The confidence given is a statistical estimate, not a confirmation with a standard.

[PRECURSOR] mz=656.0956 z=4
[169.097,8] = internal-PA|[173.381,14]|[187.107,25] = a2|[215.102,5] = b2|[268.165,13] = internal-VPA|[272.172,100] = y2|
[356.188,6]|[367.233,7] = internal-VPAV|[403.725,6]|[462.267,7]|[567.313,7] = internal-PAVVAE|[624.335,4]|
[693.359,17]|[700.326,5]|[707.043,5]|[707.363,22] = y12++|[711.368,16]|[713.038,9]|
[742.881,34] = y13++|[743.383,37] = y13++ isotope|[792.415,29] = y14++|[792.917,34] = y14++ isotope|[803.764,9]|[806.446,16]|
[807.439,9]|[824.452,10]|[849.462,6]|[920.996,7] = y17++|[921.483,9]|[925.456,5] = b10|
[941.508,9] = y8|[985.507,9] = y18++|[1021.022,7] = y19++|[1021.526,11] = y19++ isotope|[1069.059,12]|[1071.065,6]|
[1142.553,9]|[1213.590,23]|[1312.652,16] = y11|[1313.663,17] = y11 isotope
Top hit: DVPAVVAEGSIVATSFHPEISKDPR
Posterior probability: 0.90
Close rivals: nothing close
Mods: none
Elemental formula: C116H185N31O38
Intensity explained: 67%
Cleavages seen: 11 of 24
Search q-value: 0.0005
Protein match: Pyridoxal 5'-phosphate synthase subunit PdxT (pdxT, A0A0D8FXA7)
Protein positions: 165-189

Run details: The sample is from Ferrimicrobium acidiphilum DSM 19497. Sample details: strain: DSM 19497; material: cells. Protein digestion was performed with trypsin. Acquired on Orbitrap Fusion with HCD.